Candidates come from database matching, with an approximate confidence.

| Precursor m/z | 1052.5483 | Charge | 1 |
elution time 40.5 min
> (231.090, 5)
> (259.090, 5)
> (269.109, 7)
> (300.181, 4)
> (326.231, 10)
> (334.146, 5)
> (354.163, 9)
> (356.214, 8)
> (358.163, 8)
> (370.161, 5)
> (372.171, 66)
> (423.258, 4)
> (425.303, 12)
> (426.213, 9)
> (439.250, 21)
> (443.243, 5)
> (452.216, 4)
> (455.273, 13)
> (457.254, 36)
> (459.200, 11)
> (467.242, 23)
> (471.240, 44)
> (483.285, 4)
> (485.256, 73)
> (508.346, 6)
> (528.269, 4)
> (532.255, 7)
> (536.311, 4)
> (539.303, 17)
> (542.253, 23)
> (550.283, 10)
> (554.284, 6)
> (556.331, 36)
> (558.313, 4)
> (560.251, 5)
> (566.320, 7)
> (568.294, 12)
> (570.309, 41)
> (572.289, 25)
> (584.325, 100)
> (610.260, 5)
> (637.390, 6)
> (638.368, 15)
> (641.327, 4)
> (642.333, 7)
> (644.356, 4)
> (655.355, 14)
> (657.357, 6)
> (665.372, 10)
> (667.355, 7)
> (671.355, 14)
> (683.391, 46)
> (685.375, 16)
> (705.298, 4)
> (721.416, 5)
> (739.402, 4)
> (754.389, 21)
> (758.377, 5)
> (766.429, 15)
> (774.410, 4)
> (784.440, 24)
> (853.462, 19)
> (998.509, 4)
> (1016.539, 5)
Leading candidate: EELIVVTSY [firm]
Formula: C48H77N9O17; Calculated monoisotopic mass: 1051.5437 Da; Precursor error: -2.6 ppm; Share of listed intensity explained: 54%; Bonds covered: 6 of 8; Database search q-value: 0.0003; From protein: Serine/threonine-protein kinase 17A (STK17A, Q9UEE5); Residues: 368-376; Species: Homo sapiens; Precursor neutral mass: 1051.541 Da
Fragment annotation: 269.109 (y2); 370.161 (y3); 568.294 (y5); 259.090 (b2); 372.171 (b3); 485.256 (b4); 584.325 (b5); 683.391 (b6); 784.440 (b7); 550.283 (y5-H2O); 467.242 (b4-H2O); 566.320 (b5-H2O); 665.372 (b6-H2O); 766.429 (b7-H2O); 853.462 (b8-H2O); 231.090 (a2); 457.254 (a4); 556.331 (a5); 356.214 (internal ELI); 425.303 (internal LIVV)

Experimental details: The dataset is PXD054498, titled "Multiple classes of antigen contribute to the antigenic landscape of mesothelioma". This one is from Homo sapiens. Sample conditions: material: pleural effusion cells; clinical group: epithelioid malignant pleural mesothelioma; extract: HLA class I peptides (W6/32 immunoprecipitation). Digestion enzyme: none used. What were the spectra measured on? Bruker Daltonics timsTOF series.